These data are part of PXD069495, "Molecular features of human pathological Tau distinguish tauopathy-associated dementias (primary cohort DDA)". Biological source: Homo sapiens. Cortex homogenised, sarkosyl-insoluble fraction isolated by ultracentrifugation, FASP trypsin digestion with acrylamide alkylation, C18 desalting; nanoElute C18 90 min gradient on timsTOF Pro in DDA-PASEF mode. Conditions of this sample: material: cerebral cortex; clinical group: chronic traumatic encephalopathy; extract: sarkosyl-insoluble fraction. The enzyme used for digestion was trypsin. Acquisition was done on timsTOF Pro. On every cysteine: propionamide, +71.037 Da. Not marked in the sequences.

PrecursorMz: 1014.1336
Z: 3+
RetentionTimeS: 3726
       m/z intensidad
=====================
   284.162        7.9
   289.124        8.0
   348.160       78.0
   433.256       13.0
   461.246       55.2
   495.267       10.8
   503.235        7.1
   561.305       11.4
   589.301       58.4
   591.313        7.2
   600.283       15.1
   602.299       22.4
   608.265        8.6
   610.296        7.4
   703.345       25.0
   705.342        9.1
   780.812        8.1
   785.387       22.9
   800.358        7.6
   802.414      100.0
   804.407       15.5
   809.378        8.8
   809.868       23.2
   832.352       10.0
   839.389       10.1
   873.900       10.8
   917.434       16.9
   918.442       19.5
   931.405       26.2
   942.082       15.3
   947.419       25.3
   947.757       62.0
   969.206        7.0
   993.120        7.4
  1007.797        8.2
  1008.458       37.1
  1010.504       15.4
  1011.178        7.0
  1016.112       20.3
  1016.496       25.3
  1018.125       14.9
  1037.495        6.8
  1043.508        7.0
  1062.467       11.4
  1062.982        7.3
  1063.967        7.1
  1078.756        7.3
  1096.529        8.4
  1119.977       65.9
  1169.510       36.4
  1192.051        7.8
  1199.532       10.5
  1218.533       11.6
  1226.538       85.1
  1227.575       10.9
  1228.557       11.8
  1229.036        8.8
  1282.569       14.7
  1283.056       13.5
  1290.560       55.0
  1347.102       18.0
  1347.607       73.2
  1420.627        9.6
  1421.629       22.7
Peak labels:
b3-CH4SO	284.162
b3	348.160
b4	461.246
y4	495.267
a5	561.305
b5	589.301
y10²⁺	600.283
y5	610.296
b6	703.345
b7-NH3	785.387
y14-H2O²⁺	800.358
b7	802.414
y14²⁺	809.378
y7	839.389
y15²⁺	873.900
b8	917.434
b8 M+1	918.442
y16²⁺	931.405
y24³⁺	947.419
y24³⁺ M+1	947.757
p-NH3³⁺	1008.458
b9	1016.496
y18²⁺	1062.467
y19²⁺	1119.977
y20²⁺	1169.510
y10	1199.532
y21²⁺	1226.538
y11-H2O	1282.569
y22²⁺	1290.560
y23²⁺	1347.102
y24²⁺	1420.627
ID: SIM[Oxidation]IQNVDVYDEGPYTCSVQTDNHPK
Assignment confidence: almost certain, 99%
Molecular formula: C129H198N34O47S2
Precursor error: +6.6 ppm
Bonds covered: 15 of 25
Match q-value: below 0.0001
Species: Homo sapiens
Measured neutral mass: 3039.379 Da
Residues the ladder does not order: S1-I2, G13-T16, C17-V19, Q20-T21, N23-K26